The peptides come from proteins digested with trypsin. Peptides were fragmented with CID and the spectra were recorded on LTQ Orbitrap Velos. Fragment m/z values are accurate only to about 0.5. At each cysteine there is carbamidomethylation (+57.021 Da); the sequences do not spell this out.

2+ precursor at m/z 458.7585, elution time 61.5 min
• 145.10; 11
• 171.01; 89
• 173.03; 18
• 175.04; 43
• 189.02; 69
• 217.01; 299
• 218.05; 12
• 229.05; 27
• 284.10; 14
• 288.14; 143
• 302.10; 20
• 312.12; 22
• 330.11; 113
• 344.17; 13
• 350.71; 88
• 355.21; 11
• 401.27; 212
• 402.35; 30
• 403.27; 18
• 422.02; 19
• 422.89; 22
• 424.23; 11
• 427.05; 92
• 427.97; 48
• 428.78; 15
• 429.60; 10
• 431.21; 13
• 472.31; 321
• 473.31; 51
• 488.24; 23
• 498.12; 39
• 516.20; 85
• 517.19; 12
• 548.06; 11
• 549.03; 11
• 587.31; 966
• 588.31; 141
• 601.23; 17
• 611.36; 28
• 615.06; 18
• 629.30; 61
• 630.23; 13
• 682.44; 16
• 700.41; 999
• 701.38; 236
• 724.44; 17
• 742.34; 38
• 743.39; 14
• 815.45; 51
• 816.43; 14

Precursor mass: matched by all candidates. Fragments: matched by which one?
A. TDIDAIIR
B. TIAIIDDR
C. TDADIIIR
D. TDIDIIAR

A, which is TDIDAIIR. The b and y ion matches total 13 for A, 3 for B, 11 for C and 9 for D.

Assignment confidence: confident
Identified fragments: 175.04 is y1, 288.14 is y2, 401.27 is y3, 472.31 is y4, 587.31 is y5, 700.41 is y6, 350.71 is y6++, 815.45 is y7, 217.01 is b2, 330.11 is b3, 516.20 is b5, 629.30 is b6, 742.34 is b7, 312.12 is b3-H2O, 427.05 is b4-H2O, 498.12 is b5-H2O, 611.36 is b6-H2O, 189.02 is a2, 302.10 is a3, 488.24 is a5, 402.35 is y3 M+1, 473.31 is y4 M+1, 517.19 is b5 M+1, 588.31 is y5 M+1, 630.23 is b6 M+1, 701.38 is y6 M+1, 743.39 is b7 M+1, 816.43 is y7 M+1